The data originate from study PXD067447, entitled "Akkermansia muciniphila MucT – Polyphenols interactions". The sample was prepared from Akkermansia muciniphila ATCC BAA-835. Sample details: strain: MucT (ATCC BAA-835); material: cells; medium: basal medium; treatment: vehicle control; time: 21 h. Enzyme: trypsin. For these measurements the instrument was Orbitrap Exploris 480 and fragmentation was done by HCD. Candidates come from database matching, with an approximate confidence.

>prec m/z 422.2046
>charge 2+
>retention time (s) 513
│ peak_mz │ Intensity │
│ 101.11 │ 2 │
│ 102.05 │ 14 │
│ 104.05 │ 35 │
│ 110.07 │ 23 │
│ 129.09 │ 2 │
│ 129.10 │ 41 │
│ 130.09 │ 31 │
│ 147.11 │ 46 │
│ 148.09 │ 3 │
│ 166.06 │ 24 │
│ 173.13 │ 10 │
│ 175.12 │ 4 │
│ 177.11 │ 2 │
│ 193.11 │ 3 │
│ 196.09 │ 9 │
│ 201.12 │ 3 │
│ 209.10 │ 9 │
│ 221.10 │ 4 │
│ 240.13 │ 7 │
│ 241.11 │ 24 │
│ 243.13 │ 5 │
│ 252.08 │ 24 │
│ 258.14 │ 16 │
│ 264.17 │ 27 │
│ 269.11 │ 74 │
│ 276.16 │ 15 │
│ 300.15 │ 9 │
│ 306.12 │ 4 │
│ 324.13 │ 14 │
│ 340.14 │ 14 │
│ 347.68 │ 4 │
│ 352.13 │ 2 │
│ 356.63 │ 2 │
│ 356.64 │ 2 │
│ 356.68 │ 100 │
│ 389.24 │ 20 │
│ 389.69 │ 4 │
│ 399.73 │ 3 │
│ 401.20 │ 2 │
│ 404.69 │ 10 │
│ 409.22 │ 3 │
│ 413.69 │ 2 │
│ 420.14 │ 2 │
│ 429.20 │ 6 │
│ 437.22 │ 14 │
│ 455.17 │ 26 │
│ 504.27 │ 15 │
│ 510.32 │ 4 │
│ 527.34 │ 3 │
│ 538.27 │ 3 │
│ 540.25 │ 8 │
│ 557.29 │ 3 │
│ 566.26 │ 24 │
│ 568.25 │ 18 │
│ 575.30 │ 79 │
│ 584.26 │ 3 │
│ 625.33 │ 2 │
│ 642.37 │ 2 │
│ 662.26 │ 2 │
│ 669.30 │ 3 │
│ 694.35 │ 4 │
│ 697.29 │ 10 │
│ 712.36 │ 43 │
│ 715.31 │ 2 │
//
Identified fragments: y1 +K at 147.11; y2 +E at 276.16; y3 +L at 389.24; y4 +D at 504.27; y5 +A at 575.30; y6 +H at 712.36; y6^2+ at 356.68; b2 +MH at 269.11; b3 +A at 340.14; b4 +D at 455.17; b5 +L at 568.25; b6 +E at 697.29; y1-H2O at 129.10; y1-NH3 at 130.09; y2-H2O at 258.14; y5-H2O at 557.29; y6-H2O at 694.35; y6-H2O^2+ at 347.68; a2 at 241.11; a6 at 669.30; p-NH3^2+ at 413.69; internal-HA at 209.10; internal-LE at 243.13; internal-ADL at 300.15; internal-HAD at 324.13; internal-ADLE at 429.20; internal-HADL at 437.22; immonium K at 101.11; immonium E at 102.05; immonium M at 104.05; immonium H at 110.07
Best match: MHADLEK
Confidence: 99%
Modifications: none | Formula: C35H58N10O12S | Theoretical neutral mass: 842.3956 Da | Precursor error: -1.2 ppm | Explained intensity: 77% | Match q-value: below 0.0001 | From protein: GreA/GreB family elongation factor (Amuc_0531, B2UNZ9) | Location: 1-7 | Taxon: Akkermansia muciniphila | Precursor neutral mass: 842.395 Da | Residues the ladder does not order: none